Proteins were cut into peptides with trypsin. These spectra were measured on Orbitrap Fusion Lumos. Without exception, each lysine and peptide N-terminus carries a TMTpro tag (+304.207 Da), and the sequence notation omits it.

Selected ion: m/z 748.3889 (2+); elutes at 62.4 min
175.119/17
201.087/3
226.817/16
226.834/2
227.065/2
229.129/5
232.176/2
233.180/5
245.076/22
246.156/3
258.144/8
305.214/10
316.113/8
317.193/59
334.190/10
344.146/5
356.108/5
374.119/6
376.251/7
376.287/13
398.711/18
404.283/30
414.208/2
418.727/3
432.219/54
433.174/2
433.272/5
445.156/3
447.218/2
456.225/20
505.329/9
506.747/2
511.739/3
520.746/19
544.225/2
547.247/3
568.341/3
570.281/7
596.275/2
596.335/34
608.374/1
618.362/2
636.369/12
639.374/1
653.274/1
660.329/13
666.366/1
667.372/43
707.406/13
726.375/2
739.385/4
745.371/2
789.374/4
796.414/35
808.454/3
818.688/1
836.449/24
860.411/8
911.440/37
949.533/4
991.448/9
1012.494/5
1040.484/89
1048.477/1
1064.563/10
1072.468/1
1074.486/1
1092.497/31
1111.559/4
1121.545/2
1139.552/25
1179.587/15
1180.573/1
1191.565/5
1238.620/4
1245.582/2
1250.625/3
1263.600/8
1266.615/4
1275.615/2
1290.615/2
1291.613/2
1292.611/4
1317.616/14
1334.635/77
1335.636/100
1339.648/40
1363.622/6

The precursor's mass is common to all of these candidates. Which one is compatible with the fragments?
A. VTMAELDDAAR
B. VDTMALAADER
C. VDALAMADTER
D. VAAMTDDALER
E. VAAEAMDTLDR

Choose A, VTMAELDDAAR. A count of matched b and y ions gives 19 for A, 4 for B, 3 for C, 3 for D and 3 for E.

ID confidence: 0.99
Matched peaks: y(3) 317.193, y(4) 432.219, y(10) 1092.497, b(1) 404.283, b(5) 836.449, y(1) 175.119, b(8) 1179.587, a(1) 376.287, b(4) 707.406, y(6) 660.329, b(3) 636.369, b(7) 1064.563, whole tag 305.214, y(9) 991.448, b(2) 505.329, y(8) 860.411, internal LDD 344.146, y(2)-17 229.129, b(6) 949.533, y(7) 789.374, precursor-18^2 739.385, y(5) 547.247, y(2) 246.156, b(9) 1250.625, a(5) 808.454, internal TMAE 433.174, b(3)-18 618.362, y(4)-18 414.208, a(3) 608.374, y(10)-18 1074.486